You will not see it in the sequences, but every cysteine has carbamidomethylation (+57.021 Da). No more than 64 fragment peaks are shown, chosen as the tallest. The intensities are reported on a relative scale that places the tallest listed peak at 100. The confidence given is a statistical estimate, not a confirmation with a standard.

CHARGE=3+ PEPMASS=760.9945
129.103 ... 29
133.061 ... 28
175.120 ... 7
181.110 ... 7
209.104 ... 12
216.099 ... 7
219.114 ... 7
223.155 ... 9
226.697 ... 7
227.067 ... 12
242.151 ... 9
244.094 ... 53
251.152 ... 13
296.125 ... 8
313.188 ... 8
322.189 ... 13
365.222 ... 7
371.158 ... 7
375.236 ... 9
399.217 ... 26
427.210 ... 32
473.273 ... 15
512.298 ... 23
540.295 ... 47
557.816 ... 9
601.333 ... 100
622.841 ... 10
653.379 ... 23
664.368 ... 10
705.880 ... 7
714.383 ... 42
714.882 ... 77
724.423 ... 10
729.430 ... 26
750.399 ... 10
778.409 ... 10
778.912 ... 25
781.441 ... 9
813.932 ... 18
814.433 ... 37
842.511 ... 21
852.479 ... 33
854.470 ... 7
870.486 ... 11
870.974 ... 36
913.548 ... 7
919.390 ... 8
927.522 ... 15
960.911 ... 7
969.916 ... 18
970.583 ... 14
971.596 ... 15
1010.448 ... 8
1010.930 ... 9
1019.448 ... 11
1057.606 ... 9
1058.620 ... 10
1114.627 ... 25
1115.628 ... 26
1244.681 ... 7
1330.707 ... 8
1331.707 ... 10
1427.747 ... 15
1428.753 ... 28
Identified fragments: 473.273 y(5) | 919.390 y(16)^2+ | 969.916 y(17)^2+ +T | 1019.448 y(18)^2+ +V | 244.094 b(2) +DQ | 129.103 y(1)-18 | 960.911 y(17)-18^2+ | 1010.448 y(18)-18^2+ | 1010.930 y(18)-17^2+ | 227.067 b(2)-17 | 216.099 a(2)
Proposed peptides:
* DQVTAQEIFQDNHEDGPTAK plus a calcium ion in place of two protons (+37.947 Da), site not determined (low, 40%)

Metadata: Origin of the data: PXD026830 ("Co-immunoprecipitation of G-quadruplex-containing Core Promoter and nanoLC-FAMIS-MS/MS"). Material from Homo sapiens was analysed. Sample conditions: strain: HEK293T; material: nuclear extract; extract: pull-down with biotinylated G4-containing core promoter DNA; treatment: vehicle (DMSO). Digest: trypsin. The fragmentation method was HCD, and the measurements were made on Orbitrap Exploris 480.